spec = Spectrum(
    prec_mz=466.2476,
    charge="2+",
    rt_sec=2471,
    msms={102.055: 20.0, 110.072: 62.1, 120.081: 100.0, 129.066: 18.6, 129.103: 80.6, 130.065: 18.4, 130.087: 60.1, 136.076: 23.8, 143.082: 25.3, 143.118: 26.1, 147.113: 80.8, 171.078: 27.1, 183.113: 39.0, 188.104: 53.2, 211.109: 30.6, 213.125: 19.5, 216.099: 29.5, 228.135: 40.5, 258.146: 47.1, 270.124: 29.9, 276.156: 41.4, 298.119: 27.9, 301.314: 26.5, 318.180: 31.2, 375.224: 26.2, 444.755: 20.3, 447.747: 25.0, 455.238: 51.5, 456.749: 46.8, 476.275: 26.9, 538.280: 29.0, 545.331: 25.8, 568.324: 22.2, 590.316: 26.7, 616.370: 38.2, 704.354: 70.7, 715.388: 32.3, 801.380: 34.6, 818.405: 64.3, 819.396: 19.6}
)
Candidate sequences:
  LNNNSIEK (very strong, 99%)
Monoisotopic mass: 930.4771 Da | Precursor error: +3.8 ppm | From protein: Prolargin (PRELP, P51888) | Position in protein: 318-325 | Specificity: one end was not made by the enzyme | Stretches of unproven order: S5-I6
Explained peaks: 102.06 -> imm. E | 129.10 -> y1-H2O | 130.09 -> y1-NH3 | 147.11 -> y1 | 211.11 -> b2-NH3 | 228.14 -> b2 | 258.15 -> y2-H2O | 276.16 -> y2 | 476.28 -> y4 | 590.32 -> y5 | 704.35 -> y6 | 801.38 -> y7-NH3 | 818.41 -> y7

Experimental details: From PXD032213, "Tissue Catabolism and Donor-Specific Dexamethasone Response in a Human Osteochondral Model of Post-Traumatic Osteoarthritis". The sample was taken from Homo sapiens. Experimental condition: material: articular cartilage; clinical group: normal (Collins grade 0-1); treatment: no treatment; time: 21 days culture; medium: low-glucose phenol red-free DMEM. Protease for the digest: trypsin. Setup: Q Exactive HF-X, HCD.